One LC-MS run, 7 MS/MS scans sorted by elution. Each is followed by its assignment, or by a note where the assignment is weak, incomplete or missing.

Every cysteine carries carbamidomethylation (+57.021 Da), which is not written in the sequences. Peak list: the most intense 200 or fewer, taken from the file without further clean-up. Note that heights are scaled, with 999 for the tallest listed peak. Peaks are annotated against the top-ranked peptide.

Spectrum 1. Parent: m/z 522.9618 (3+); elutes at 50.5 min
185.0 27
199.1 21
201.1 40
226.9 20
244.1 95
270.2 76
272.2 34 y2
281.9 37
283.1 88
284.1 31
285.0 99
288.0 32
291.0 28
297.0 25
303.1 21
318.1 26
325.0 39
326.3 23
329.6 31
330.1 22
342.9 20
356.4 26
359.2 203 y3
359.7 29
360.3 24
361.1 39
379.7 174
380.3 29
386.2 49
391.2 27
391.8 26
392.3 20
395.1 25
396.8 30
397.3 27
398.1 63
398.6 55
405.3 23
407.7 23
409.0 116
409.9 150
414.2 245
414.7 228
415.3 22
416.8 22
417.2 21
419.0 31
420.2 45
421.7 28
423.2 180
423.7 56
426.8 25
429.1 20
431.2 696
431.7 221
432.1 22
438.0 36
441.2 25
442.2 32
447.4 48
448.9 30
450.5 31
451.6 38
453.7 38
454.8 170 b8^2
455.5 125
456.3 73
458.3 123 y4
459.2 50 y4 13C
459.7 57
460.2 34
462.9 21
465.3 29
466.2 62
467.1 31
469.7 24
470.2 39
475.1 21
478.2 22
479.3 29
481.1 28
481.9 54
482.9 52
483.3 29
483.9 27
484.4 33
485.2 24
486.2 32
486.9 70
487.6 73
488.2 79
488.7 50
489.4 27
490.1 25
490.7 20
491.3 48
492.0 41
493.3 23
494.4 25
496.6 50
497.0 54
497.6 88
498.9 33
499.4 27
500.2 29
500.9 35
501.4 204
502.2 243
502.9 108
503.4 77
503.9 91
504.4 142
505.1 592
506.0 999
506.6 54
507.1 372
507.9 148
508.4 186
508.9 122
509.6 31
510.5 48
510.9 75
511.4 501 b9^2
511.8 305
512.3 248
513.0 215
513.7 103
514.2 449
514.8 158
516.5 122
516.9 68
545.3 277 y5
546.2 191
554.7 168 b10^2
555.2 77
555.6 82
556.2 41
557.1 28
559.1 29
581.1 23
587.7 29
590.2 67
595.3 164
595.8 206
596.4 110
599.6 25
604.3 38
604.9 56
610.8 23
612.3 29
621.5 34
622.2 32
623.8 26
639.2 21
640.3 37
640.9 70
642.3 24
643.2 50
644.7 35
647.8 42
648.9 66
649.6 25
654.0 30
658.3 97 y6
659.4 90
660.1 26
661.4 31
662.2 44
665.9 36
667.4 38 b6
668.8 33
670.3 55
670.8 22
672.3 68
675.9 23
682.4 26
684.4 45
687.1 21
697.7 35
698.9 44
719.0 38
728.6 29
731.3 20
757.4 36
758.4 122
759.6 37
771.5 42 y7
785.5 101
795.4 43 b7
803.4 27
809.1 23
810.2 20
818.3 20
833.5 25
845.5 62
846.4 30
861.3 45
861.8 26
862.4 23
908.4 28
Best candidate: HSLESLQLISVSPR as its M+1 isotope
P(correct): 0.98
Other contenders: -
Theoretical neutral mass: 1564.8573 Da

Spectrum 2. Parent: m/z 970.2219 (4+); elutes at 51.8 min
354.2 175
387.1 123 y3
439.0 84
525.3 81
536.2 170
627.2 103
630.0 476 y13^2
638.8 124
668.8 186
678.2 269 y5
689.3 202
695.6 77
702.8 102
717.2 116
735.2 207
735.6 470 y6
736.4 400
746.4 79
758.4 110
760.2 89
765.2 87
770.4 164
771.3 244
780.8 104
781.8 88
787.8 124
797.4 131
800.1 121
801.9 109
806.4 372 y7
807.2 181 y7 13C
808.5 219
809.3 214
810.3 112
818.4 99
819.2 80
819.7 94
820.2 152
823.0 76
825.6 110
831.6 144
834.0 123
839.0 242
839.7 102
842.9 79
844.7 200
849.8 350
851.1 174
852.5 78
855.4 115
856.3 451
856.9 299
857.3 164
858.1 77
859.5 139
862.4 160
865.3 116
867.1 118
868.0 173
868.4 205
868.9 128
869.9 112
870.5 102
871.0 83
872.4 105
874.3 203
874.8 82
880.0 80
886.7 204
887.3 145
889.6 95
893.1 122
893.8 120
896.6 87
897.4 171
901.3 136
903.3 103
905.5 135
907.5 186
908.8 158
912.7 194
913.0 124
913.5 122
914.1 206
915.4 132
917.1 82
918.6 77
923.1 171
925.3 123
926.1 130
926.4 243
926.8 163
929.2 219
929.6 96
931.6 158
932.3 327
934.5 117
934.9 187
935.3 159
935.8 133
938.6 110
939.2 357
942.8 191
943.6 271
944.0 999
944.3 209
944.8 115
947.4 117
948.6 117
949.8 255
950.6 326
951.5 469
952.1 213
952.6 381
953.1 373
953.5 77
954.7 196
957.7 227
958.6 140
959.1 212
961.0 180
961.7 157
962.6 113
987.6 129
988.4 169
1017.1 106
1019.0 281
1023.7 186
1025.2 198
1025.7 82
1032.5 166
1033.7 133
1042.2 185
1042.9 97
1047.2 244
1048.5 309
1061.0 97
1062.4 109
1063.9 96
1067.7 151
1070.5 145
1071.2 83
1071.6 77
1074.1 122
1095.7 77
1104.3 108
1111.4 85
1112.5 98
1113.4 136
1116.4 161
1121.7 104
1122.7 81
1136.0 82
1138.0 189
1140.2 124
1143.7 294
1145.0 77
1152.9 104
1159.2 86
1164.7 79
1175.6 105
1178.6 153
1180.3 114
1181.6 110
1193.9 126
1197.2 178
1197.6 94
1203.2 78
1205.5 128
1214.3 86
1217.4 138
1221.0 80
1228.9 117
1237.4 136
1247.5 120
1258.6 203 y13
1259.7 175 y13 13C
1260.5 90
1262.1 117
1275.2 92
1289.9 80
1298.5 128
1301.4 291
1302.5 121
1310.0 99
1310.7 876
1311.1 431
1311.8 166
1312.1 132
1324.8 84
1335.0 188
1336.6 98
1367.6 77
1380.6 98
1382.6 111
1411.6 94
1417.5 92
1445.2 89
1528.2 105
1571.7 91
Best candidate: GSNGSAPVKPTNQATLNTSSNLYGMGAPGGGLAAGYQDPR as its M+1 isotope
P(correct): 0.55
Other contenders: -

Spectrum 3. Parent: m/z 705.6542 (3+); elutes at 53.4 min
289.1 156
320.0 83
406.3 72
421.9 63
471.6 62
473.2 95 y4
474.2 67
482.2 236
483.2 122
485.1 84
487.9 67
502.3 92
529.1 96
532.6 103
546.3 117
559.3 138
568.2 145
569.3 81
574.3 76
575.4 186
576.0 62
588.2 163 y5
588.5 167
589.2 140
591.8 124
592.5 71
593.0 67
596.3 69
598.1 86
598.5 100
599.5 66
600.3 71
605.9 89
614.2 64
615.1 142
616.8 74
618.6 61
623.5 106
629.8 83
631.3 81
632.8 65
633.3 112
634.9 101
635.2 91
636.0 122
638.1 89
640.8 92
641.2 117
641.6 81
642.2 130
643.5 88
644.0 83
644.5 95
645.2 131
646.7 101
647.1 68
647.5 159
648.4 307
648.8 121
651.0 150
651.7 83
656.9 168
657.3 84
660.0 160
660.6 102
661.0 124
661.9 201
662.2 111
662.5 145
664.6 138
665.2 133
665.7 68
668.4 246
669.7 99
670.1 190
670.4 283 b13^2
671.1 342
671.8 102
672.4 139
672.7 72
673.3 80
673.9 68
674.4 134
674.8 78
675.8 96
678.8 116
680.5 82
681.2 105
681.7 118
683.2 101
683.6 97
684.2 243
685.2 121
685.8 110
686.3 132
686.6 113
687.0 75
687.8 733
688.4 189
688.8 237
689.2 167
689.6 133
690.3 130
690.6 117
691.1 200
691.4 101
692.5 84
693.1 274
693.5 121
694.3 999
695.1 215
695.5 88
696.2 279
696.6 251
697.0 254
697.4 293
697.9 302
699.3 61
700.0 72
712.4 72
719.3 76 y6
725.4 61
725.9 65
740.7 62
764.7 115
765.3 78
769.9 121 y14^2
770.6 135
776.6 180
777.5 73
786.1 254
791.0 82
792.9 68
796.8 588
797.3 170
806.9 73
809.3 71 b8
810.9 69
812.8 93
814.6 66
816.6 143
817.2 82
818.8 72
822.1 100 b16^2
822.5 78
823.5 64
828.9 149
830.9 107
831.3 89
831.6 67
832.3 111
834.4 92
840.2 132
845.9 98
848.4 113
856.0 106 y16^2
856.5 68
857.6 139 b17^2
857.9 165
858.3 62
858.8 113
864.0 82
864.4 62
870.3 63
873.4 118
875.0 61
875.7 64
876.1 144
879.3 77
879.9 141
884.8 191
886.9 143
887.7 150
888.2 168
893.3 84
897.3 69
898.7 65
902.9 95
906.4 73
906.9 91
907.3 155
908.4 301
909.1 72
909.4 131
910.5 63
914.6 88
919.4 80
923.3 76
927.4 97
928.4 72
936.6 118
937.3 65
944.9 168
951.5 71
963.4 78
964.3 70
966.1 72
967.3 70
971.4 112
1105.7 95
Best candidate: [+42.0106]-AFSGTAMTDTKDAGMDAVQR
P(correct): 0.65
Other contenders: -

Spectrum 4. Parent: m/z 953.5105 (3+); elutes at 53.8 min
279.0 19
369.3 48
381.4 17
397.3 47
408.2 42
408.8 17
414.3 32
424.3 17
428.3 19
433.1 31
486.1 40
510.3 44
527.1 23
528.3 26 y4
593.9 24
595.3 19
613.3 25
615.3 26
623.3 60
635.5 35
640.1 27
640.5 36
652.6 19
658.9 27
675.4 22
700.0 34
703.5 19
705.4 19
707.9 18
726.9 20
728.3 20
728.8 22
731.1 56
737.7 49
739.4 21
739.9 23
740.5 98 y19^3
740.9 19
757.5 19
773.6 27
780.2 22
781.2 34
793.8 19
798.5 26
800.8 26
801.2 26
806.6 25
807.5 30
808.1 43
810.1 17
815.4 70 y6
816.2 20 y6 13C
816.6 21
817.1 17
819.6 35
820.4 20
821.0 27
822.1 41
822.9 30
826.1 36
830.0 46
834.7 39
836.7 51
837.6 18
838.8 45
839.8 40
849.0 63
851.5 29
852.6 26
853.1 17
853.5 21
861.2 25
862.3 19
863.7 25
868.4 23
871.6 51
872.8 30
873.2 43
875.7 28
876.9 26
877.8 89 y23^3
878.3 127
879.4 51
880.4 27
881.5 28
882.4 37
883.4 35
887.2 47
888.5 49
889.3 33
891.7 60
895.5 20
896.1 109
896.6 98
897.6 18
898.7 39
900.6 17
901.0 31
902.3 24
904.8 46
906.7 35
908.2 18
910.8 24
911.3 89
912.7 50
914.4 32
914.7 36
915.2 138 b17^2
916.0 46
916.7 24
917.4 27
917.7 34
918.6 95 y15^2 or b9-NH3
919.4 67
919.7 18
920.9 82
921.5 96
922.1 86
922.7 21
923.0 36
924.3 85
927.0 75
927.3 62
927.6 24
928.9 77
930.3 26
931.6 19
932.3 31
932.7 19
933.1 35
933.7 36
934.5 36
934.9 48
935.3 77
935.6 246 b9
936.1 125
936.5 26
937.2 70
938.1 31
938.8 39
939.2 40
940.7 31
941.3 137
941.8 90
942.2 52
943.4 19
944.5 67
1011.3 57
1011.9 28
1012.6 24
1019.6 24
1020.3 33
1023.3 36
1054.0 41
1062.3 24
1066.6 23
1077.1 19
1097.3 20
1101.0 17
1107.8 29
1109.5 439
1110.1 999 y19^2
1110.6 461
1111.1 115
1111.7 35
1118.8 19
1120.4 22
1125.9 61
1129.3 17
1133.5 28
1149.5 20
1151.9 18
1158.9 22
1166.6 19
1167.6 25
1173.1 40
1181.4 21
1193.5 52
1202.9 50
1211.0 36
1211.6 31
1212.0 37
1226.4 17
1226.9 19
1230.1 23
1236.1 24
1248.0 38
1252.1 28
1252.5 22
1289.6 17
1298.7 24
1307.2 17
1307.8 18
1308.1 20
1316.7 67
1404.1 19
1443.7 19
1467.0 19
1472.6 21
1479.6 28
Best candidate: ILENGIPVVSNQVQHSIVDMRPQQR as its M+1 isotope
P(correct): 0.65
Other contenders: -

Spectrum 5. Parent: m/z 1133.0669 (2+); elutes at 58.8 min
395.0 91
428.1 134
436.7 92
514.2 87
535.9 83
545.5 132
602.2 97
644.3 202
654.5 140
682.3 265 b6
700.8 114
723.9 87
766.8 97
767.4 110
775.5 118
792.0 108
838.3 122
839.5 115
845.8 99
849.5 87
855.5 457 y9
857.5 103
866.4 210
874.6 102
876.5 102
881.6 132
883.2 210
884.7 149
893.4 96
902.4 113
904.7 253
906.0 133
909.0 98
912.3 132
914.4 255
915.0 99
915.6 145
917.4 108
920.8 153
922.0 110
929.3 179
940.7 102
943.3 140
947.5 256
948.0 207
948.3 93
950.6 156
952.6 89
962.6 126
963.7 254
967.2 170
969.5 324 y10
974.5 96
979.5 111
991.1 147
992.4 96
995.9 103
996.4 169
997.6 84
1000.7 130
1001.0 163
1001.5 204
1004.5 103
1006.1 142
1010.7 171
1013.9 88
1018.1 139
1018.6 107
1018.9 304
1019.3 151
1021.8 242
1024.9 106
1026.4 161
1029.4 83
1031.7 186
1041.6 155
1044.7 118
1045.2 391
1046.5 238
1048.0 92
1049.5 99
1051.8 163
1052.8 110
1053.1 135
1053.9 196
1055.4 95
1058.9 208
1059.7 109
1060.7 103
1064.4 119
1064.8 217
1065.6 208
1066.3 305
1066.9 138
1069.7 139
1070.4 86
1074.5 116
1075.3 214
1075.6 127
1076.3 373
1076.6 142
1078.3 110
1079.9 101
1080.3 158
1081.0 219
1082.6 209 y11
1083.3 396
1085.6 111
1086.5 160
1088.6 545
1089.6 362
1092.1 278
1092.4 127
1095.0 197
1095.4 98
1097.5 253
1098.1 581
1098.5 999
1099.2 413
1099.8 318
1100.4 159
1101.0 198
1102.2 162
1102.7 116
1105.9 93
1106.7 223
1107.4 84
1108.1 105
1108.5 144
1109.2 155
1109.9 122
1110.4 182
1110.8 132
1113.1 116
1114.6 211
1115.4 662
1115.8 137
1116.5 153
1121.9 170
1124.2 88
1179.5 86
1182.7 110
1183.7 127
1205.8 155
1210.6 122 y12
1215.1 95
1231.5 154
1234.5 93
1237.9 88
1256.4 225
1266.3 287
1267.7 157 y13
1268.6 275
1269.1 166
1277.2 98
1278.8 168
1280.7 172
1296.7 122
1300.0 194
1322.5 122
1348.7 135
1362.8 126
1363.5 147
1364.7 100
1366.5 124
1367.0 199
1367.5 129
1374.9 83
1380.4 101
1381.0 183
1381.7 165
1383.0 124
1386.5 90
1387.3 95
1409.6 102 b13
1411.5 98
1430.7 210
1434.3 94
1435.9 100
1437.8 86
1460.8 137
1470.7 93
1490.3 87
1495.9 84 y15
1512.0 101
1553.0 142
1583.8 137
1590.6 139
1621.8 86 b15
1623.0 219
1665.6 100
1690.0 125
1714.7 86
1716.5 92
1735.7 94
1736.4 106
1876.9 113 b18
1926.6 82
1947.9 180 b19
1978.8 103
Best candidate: SYADNMSDIGKINPDAALAIGK as its M+1 isotope
P(correct): 0.40
Other contenders: -

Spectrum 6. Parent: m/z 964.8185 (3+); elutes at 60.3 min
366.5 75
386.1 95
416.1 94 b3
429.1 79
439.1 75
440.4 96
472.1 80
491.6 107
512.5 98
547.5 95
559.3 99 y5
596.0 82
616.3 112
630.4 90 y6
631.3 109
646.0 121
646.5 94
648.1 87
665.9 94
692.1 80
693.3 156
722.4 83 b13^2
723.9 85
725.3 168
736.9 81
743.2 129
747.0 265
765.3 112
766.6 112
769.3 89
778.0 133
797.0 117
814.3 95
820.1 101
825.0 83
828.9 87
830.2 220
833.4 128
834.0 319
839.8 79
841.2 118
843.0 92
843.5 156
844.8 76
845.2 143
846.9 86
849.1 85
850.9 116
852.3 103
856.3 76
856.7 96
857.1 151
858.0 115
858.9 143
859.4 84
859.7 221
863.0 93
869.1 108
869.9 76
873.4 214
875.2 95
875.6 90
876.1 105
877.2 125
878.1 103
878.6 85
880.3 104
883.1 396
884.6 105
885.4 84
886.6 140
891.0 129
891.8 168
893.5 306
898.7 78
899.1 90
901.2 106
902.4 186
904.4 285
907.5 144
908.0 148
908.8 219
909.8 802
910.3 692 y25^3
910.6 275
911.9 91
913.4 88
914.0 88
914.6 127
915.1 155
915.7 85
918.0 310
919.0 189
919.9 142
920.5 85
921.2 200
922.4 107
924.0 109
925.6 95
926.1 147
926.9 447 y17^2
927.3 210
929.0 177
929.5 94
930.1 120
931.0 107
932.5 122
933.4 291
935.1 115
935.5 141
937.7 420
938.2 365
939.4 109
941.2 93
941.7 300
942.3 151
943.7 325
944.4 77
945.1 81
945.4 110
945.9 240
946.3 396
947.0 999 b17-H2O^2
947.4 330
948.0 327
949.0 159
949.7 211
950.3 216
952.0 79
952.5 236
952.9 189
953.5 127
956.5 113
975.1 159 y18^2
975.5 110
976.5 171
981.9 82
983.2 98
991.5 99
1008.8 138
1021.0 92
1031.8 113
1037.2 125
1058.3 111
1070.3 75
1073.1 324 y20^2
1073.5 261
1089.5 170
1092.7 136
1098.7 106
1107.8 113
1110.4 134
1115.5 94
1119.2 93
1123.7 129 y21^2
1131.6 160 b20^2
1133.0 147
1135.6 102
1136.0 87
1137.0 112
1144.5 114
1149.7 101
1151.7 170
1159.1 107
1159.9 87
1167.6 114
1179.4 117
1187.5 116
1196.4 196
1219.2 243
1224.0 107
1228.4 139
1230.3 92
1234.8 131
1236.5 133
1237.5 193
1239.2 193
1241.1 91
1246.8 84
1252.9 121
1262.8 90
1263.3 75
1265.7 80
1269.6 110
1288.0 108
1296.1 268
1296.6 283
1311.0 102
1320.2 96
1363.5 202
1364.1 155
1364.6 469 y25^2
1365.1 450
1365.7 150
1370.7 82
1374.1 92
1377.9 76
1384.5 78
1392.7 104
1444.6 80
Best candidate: YHDTETPVPAGFQPEQLTHLASSLPR as its M+1 isotope
P(correct): 0.25
Other contenders: -

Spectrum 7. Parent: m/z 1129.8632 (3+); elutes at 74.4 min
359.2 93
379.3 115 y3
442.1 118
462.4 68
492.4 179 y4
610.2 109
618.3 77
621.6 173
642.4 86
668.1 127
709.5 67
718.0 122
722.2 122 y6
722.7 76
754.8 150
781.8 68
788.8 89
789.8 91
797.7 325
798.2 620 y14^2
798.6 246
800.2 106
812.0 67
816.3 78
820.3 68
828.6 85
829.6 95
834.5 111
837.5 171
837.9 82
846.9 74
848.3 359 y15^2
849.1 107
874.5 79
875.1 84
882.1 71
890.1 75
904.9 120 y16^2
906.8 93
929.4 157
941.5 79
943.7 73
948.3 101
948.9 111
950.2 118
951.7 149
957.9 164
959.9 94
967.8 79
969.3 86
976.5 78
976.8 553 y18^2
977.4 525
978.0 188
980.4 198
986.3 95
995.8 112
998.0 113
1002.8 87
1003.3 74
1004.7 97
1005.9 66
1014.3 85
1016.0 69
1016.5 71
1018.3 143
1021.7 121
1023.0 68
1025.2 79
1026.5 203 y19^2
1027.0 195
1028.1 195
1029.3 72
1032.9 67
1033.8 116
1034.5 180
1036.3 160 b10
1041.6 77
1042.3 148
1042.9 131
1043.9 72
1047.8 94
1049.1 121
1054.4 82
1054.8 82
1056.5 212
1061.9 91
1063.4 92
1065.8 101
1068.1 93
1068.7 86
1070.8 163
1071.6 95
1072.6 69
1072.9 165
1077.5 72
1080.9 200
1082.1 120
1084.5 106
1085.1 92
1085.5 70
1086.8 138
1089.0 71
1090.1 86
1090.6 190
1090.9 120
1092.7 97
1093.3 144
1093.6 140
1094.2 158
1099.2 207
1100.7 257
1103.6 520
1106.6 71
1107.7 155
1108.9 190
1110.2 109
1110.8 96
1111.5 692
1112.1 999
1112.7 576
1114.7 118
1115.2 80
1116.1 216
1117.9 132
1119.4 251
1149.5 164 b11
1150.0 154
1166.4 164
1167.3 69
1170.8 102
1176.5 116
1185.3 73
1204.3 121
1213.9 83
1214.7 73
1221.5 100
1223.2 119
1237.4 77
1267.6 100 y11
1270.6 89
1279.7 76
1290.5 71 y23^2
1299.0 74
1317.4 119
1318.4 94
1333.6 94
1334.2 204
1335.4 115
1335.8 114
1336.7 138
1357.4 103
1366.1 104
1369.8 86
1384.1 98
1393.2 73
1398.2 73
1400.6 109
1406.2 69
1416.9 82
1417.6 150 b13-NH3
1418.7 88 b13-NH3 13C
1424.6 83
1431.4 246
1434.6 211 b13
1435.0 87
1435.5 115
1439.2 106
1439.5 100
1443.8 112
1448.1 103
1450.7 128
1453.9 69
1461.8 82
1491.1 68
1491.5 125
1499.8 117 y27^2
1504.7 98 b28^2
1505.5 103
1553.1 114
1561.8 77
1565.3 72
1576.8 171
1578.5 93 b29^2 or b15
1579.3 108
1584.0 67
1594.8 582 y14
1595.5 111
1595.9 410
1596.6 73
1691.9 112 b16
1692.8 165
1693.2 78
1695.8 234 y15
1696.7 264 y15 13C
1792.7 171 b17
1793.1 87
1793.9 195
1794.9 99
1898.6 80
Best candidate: ADDSGFQSNNLWVGSLTPETTESDLTELFGR as its M+1 isotope
P(correct): 0.99
Other contenders: -
Theoretical neutral mass: 3385.5586 Da

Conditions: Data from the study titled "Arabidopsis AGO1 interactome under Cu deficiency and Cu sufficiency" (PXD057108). Sample from Arabidopsis thaliana. Seedlings grown 12 days on Cu-sufficient or Cu-deficient plates; TST-AGO1 complexes purified on Strep-Tactin XT; short SDS-PAGE, in-gel trypsin digestion, C18 desalting; nanoLC C18 60 min gradient, Orbitrap Fusion positive DDA Top50 with CID ion-trap MS/MS. Recorded for this sample: strain: Col-0; material: seedlings; time: 12 days growth; extract: Strep-Tactin affinity purification of TST-AGO1 complexes. The proteins underwent trypsin digestion. Fragmentation by CID; spectra measured on Orbitrap Fusion. Fragment masses are of low resolution, good to about 0.5 m/z.